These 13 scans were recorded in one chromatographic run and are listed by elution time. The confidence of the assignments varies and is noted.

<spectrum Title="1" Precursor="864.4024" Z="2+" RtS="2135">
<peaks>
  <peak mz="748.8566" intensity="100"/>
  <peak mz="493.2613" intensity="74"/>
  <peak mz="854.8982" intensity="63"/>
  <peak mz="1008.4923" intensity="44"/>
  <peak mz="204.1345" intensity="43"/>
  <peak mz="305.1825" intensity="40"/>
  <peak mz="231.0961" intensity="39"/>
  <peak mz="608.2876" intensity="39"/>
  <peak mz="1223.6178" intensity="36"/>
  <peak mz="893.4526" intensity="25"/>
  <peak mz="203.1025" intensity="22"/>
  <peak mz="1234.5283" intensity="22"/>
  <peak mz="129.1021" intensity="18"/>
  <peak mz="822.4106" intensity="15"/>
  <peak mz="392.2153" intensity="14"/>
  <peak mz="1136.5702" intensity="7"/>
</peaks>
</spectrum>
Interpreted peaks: 204.1345 -> y2 | 305.1825 -> y3 | 392.2153 -> y4 | 493.2613 -> y5 | 608.2876 -> y6 | 822.4106 -> y8 | 893.4526 -> y9 | 1008.4923 -> y10 | 1136.5702 -> y11 | 1223.6178 -> y12 | 748.8566 -> y15++ | 231.0961 -> b2 | 1234.5283 -> b12 | 129.1021 -> y1-H2O | 203.1025 -> a2 | 854.8982 -> precursor-H2O++
Candidate: TESGESKDATIDTSTGK as its M+1 isotope (0.99)
Mods: none
Bond coverage: 11 of 16
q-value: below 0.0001
Protein: Uncharacterized protein (PP_5643, A0A140FWJ5)

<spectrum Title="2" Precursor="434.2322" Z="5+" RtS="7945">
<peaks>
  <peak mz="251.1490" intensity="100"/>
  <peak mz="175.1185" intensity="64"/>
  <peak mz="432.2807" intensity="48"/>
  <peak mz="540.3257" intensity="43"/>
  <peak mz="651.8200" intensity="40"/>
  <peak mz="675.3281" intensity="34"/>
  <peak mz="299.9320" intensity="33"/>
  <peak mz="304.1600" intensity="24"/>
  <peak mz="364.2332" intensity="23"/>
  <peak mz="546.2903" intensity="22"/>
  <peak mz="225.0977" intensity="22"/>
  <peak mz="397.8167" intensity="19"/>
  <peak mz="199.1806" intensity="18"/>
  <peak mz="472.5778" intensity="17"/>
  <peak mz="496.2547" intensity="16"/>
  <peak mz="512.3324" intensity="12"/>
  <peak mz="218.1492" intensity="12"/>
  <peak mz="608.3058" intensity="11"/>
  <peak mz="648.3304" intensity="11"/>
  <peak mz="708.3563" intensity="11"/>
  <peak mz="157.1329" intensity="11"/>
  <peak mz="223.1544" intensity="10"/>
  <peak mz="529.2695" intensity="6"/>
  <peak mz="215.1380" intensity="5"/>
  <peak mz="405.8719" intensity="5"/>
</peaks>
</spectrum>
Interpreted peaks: 175.1185 -> y1 | 304.1600 -> y2 | 546.2903 -> y4 | 675.3281 -> y5 | 608.3058 -> y9++ | 405.8719 -> y9+++ | 651.8200 -> y10++ | 708.3563 -> y11++ | 472.5778 -> y11+++ | 496.2547 -> y12+++ | 251.1490 -> b2 | 364.2332 -> b3 | 223.1544 -> a2 | 215.1380 -> LT internal | 225.0977 -> SH internal
Candidate: LHLTQSALSHQFKELEER as its M+1 isotope (0.99)
Mods: none
Bond coverage: 10 of 17
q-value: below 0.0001
Protein: HTH-type transcriptional regulator MetR (metR-I, Q88NZ0)

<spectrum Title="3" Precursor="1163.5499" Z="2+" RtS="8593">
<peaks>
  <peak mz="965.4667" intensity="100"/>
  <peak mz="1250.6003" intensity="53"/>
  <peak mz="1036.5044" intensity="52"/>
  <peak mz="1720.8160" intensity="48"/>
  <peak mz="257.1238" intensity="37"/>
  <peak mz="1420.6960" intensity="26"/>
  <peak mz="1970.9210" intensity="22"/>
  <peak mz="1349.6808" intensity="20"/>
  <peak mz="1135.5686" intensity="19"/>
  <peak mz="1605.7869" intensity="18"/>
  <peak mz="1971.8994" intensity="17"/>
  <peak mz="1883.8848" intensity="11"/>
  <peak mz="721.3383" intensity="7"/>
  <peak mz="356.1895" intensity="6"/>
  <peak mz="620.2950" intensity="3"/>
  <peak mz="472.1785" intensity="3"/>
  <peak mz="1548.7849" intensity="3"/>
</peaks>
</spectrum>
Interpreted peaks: 620.2950 -> y6 | 721.3383 -> y7 | 965.4667 -> y9 | 1036.5044 -> y10 | 1135.5686 -> y11 | 1250.6003 -> y12 | 1349.6808 -> y13 | 1420.6960 -> y14 | 1548.7849 -> y15 | 1605.7869 -> y16 | 1720.8160 -> y17 | 1883.8848 -> y18 | 1970.9210 -> y19 | 257.1238 -> b3 | 356.1895 -> b4
Candidate: GAQVSYN[+0.9840]GQAVDVAPFTSGETAR (0.99)
Mods: deamidation on N7
Bond coverage: 14 of 22
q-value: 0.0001
Protein: Transcriptional regulator, Cro/CI family (PP_0852, Q88PJ8)

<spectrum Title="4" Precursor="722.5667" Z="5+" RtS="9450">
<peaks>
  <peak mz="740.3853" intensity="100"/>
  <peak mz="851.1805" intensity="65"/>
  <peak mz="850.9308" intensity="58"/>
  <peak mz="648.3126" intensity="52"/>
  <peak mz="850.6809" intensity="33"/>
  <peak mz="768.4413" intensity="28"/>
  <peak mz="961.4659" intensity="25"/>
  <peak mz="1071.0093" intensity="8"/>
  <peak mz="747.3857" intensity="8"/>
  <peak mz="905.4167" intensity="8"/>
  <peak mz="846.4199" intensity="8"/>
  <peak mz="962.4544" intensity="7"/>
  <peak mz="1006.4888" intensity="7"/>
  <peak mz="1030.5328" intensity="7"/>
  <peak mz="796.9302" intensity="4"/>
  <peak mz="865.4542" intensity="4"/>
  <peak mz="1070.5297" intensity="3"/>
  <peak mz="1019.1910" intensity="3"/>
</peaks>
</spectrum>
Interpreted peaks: 740.3853 -> y13++ | 796.9302 -> y14++ | 865.4542 -> y15++
Candidate: AHPTFFAEHDELLIEQHIPHQRGDSVSLVER as its M+1 isotope (0.60)

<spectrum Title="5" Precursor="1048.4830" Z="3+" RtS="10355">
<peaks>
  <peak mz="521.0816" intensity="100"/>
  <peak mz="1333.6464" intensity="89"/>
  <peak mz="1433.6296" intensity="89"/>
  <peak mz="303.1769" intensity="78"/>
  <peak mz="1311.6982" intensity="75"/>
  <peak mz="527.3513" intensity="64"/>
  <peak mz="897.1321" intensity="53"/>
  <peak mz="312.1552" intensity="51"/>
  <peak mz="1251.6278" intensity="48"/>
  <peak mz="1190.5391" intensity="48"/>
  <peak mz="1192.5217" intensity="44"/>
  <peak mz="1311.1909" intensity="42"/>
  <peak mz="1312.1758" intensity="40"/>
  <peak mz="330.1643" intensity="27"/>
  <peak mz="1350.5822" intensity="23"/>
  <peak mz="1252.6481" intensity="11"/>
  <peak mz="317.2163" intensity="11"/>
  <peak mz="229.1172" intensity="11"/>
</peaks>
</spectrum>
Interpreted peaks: 303.1769 -> y2 | 1333.6464 -> y11 | 1192.5217 -> y21++ | 1350.5822 -> y24++ | 229.1172 -> b2 | 330.1643 -> b3 | 312.1552 -> b3-H2O
Candidate: DLTINAMAEDEAGTVYDPYQGKNDLDQR as its M+1 isotope (0.60)

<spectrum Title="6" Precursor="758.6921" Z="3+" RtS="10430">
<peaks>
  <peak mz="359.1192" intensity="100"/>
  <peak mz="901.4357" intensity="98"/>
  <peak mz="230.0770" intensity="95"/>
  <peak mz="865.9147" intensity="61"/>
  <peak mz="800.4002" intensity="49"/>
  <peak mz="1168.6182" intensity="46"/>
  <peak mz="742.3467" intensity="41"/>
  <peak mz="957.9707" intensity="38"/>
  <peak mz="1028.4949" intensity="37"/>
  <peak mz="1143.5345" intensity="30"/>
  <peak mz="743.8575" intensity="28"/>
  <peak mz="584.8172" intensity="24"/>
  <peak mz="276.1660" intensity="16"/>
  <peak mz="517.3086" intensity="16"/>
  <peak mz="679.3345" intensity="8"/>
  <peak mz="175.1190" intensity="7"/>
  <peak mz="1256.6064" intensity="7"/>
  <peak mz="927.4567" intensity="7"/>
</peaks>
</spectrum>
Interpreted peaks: 175.1190 -> y1 | 276.1660 -> y2 | 742.3467 -> y6 | 927.4567 -> y8 | 1028.4949 -> y9 | 1143.5345 -> y10 | 1256.6064 -> y11 | 679.3345 -> y12++ | 743.8575 -> y13++ | 800.4002 -> y14++ | 865.9147 -> y15++ | 901.4357 -> y16++ | 957.9707 -> y17++ | 230.0770 -> b2 | 359.1192 -> b3
Candidate: NDELAMLETLDTGKSYSETR as its M+1 isotope (0.99)
Mods: none
Bond coverage: 14 of 19
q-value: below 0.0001
Protein: Betaine aldehyde dehydrogenase (betB, Q88CW7)

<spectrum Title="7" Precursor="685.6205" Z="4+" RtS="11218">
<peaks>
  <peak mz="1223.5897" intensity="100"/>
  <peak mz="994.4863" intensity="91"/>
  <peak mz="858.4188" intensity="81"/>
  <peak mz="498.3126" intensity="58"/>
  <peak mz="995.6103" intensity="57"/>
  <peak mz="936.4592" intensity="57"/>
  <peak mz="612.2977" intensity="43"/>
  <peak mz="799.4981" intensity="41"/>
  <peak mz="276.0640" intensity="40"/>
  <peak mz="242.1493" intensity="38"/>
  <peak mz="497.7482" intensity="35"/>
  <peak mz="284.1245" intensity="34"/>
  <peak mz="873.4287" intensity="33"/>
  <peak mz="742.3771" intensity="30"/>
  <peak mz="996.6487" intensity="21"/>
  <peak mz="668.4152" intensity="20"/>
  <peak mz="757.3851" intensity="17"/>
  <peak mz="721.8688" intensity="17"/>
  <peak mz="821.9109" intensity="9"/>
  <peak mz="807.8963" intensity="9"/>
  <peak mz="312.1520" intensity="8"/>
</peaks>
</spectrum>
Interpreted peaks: 799.4981 -> y7 | 995.6103 -> y9 | 498.3126 -> y9++ | 721.8688 -> b14++ | 757.3851 -> b15++ | 821.9109 -> b16++
Candidate: KVDAGPNGGKLEFEAETPVDPLTLIK as its M+1 isotope (0.30); alternatively KVDAGPNGGKIEFEAETPVDPLTLIK as its M+1 isotope (0.30)

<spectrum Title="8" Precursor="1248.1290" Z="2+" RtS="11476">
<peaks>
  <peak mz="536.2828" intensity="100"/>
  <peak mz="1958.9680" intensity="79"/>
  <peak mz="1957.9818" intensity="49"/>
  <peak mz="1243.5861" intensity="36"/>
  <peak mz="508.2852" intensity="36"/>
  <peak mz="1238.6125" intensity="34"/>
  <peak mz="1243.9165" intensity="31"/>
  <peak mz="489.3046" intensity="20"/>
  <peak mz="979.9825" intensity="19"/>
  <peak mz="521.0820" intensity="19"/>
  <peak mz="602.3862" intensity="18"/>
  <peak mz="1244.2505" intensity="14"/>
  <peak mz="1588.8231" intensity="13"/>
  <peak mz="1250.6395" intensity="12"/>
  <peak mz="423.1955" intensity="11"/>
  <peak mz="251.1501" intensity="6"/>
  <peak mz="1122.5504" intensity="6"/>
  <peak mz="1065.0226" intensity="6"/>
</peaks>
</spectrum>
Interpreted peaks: 489.3046 -> y5 | 602.3862 -> y6 | 1250.6395 -> y13 | 1957.9818 -> y20 | 251.1501 -> b2 | 423.1955 -> b4 | 536.2828 -> b5 | 1243.5861 -> b12 | 508.2852 -> a5 | 1238.6125 -> precursor-NH3++
Candidate: HLDGLPGGHMLDFGC[+57.0215]GAGVLGATLK as its M+2 isotope (0.90)
Mods: carbamidomethylation on C15
Bond coverage: 6 of 24
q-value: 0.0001
Protein: Ribosomal RNA small subunit methyltransferase C (rsmC, Q88PT7)

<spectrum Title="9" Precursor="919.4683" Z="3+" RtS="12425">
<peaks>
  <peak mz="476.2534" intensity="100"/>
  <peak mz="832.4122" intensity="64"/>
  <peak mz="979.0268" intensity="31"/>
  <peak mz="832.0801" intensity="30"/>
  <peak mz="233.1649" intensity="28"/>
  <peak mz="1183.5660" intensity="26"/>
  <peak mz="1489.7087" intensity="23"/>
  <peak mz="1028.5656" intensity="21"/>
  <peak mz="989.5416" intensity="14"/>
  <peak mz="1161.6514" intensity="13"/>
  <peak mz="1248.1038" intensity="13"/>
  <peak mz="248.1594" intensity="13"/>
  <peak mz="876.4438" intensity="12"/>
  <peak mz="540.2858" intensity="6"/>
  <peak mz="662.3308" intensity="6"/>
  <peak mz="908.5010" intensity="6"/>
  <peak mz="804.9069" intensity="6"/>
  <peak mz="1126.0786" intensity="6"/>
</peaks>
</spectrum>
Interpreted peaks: 248.1594 -> y2 | 476.2534 -> y4 | 662.3308 -> y5 | 1489.7087 -> y13 | 1183.5660 -> y21++ | 832.0801 -> y22+++ | 233.1649 -> a2 | 832.4122 -> y22+++ isotope
Candidate: FLKN[+0.9840]GSYLDLLSSTTTHNVWPMTK as its M+2 isotope (0.85)
Mods: deamidation on N4
Bond coverage: 6 of 23
Protein: Probable malate:quinone oxidoreductase 2 (mqo2, Q88NF9)

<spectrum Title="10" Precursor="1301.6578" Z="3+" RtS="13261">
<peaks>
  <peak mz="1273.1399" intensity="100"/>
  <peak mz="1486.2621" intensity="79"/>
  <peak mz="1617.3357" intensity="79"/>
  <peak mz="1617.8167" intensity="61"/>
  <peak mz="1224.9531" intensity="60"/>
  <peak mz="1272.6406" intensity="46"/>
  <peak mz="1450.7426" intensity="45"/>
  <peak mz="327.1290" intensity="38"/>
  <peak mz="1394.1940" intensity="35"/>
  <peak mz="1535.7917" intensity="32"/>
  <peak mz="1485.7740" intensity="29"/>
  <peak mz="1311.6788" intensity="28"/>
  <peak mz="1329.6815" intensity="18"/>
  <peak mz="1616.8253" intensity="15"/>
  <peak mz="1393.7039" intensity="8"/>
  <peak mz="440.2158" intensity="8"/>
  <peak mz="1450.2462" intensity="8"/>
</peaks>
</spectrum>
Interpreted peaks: 1273.1399 -> y22++ | 1329.6815 -> y23++ | 1394.1940 -> y24++ | 1450.7426 -> y25++ | 1486.2621 -> y26++ | 1535.7917 -> y27++ | 1617.3357 -> y28++ | 1224.9531 -> y32+++ | 440.2158 -> b4 | 1617.8167 -> b29-H2O++ | 327.1290 -> PND internal
Candidate: DLPNDIYVAIEIPAN[+0.9840]HAPIKYEIDKDSDTLFVDR as its M+2 isotope (0.60)

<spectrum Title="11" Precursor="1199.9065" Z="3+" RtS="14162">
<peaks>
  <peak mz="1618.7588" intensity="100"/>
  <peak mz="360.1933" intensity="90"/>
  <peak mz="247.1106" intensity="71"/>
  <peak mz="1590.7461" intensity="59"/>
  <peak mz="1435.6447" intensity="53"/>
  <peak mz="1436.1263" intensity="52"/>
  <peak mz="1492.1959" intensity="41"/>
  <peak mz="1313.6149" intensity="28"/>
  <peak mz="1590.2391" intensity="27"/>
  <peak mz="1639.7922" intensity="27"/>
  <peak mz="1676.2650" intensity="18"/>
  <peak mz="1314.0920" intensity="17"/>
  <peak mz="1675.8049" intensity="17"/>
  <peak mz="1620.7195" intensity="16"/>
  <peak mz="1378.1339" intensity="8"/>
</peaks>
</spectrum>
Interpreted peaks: 1313.6149 -> y22++ | 1378.1339 -> y23++ | 1435.6447 -> y24++ | 1492.1959 -> y25++ | 1590.2391 -> y27++ | 1618.7588 -> y28++ | 247.1106 -> b2 | 360.1933 -> b3 | 1590.7461 -> y27++ isotope
Candidate: M[+15.9949]VIGPVIDEGFYYDIAYERPFTPEDMAAIEK as its M+2 isotope (0.60)

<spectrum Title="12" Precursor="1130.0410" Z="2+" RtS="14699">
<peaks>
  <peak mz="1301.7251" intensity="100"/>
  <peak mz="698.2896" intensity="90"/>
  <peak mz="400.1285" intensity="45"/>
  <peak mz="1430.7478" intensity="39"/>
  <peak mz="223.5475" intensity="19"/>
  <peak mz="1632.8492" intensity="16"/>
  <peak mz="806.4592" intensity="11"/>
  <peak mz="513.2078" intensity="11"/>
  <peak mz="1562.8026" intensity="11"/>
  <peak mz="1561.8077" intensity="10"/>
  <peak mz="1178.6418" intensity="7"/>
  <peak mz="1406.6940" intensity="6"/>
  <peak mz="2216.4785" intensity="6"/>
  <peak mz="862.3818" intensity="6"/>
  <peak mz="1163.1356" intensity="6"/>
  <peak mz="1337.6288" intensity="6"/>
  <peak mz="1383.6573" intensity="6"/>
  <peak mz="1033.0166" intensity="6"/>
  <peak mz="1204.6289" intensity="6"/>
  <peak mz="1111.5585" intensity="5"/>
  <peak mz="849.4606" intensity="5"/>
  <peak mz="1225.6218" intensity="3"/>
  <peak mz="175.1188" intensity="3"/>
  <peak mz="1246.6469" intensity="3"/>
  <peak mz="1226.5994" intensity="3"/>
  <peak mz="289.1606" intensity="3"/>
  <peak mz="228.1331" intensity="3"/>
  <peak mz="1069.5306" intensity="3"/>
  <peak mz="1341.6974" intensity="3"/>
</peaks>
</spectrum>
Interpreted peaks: 175.1188 -> y1 | 289.1606 -> y2 | 806.4592 -> y7 | 1301.7251 -> y12 | 1430.7478 -> y13 | 1561.8077 -> y14 | 1632.8492 -> y15 | 400.1285 -> b3 | 513.2078 -> b4 | 698.2896 -> b6 | 228.1331 -> LN internal | 1562.8026 -> y14 isotope
Candidate: C[+57.0215]Q[-17.0265]QLNAMEPLEGVGLAYINR (0.20); alternatively C[+57.0215]QQ[-17.0265]LNAMEPLEGVGLAYINR (0.20)

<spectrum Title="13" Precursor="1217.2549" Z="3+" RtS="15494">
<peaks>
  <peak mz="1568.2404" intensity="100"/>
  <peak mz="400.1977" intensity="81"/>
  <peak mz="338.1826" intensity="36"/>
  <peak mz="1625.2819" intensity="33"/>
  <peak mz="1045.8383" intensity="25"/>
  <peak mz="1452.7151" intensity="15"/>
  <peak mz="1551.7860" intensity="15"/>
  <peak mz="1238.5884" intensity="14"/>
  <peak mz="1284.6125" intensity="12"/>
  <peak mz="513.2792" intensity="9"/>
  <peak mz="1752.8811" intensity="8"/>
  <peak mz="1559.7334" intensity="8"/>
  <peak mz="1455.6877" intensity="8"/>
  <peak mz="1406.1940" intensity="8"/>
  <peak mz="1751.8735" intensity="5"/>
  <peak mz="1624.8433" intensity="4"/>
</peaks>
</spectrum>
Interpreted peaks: 338.1826 -> y2 | 1284.6125 -> y22++ | 1568.2404 -> y27++ | 400.1977 -> b3 | 513.2792 -> b4 | 1559.7334 -> y27-NH3++
Candidate: NVWLPEVEITSHGLASYITFNRDFFGSNDYR as its M+2 isotope (0.55)

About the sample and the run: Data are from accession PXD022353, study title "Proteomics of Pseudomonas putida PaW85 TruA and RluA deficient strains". The sample comes from Pseudomonas putida KT2440. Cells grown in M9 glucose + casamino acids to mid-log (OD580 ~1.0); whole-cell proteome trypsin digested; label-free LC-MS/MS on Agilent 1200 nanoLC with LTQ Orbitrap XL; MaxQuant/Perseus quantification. Recorded for this sample: strain: PaW85 (KT2440 isogenic); material: whole cells; genotype: wild type; medium: M9 glucose + casamino acids; time: mid-log phase. The peptides result from digestion with trypsin. Spectra were acquired on LTQ Orbitrap XL.